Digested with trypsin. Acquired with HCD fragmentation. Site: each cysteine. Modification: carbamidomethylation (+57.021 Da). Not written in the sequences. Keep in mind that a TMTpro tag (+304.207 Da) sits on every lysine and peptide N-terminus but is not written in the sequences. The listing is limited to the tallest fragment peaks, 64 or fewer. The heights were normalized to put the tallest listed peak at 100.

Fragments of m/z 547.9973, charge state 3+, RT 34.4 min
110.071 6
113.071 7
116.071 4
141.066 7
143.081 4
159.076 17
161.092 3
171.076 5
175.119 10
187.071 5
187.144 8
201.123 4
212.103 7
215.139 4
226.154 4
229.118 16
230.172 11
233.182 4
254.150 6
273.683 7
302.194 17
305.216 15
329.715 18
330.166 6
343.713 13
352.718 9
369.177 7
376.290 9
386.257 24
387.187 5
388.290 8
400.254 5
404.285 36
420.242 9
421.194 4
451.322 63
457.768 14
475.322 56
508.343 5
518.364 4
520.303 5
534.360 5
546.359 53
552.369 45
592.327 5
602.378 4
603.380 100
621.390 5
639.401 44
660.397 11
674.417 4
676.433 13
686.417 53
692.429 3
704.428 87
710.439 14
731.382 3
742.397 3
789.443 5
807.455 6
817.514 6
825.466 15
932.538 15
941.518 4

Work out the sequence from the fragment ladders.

A precursor at m/z 547.9973 with charge 3+ means a neutral mass of 1640.970 Da.

y series, read from the C-terminus, starting from water plus a proton (19.018):
y1 451.322: +432.304 = K(+304.21)
y2 552.369: +101.047 = T
y3 639.401: +87.032 = S
y4 710.439: +71.038 = A
y5 825.466: +115.027 = D
Subtracting the last y ion from MH+: 816.51 = residues left unassigned

Beginning at a proton (1.007), read the b ions from the N-terminus:
b1 404.285: +403.278 = V with the terminal +304.21
b2 475.322: +71.037 = A
b3 546.359: +71.037 = A
b4 603.380: +57.021 = G
b5 704.428: +101.048 = T
b6 817.514: +113.086 = L/I
b7 932.538: +115.024 = D

Peptide: VAAGTLDASTK | calculated mass: 1640.959 Da. The masses do not tell L from I, so that choice is not read from the ladders.

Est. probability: 0.99
Fragment assignments: internal GT-H2O = 141.066, internal AA = 143.081, internal GT = 159.076, internal DA = 187.071, internal TL-CO = 187.144, internal LD-CO = 201.123, internal TL = 215.139, internal LD = 229.118, cleaved tag = 305.216, internal TLD = 330.166, a1+ = 376.290, internal GTLD = 387.187, b1+ = 404.285, y1+ = 451.322, b2+ = 475.322, a3+ = 518.364, y7++ = 520.303, y2-H2O+ = 534.360, b3+ = 546.359, y2+ = 552.369, b4+ = 603.380, y3-H2O+ = 621.390, y3+ = 639.401, a5+ = 676.433, b5-H2O+ = 686.417, y4-H2O+ = 692.429, b5+ = 704.428, y4+ = 710.439, y5-H2O+ = 807.455, b6+ = 817.514, y5+ = 825.466, b7+ = 932.538